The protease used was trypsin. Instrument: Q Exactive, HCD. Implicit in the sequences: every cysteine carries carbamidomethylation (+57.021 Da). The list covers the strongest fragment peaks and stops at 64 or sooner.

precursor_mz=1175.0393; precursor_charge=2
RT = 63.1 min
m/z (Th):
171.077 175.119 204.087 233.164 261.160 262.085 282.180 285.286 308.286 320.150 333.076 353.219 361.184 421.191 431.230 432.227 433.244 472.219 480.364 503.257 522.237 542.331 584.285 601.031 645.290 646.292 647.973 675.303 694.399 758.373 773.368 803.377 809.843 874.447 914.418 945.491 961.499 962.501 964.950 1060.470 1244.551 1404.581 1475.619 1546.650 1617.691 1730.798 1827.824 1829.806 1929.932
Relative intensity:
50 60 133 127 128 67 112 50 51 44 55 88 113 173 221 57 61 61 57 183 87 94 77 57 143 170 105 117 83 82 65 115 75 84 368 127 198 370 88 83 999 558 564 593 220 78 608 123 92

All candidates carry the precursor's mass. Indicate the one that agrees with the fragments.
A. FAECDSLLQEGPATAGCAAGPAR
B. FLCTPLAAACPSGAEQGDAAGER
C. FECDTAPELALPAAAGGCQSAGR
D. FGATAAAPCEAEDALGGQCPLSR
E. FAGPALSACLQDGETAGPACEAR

B, FLCTPLAAACPSGAEQGDAAGER. The number of matched b and y ions is 1 for A, 18 for B, 1 for C, 2 for D and 1 for E.

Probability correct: 0.99
Peak assignments: y1+ at 175.119, a2+ at 233.164, b2+ at 261.160, int CT at 262.085, int PLA at 282.180, int PLAA at 353.219, y3+ at 361.184, b3+ at 421.191, int LCTP at 472.219, y5+ at 503.257, b4+ at 522.237, int PLAAAC at 584.285, y7+ at 675.303, b8+ at 874.447, y19++ at 914.418, b9+ at 945.491, y20++ at 964.950, y11+ at 1060.470, y13+ at 1244.551, y14+ at 1404.581, y15+ at 1475.619, y16+ at 1546.650, y17+ at 1617.691, y19+ at 1827.824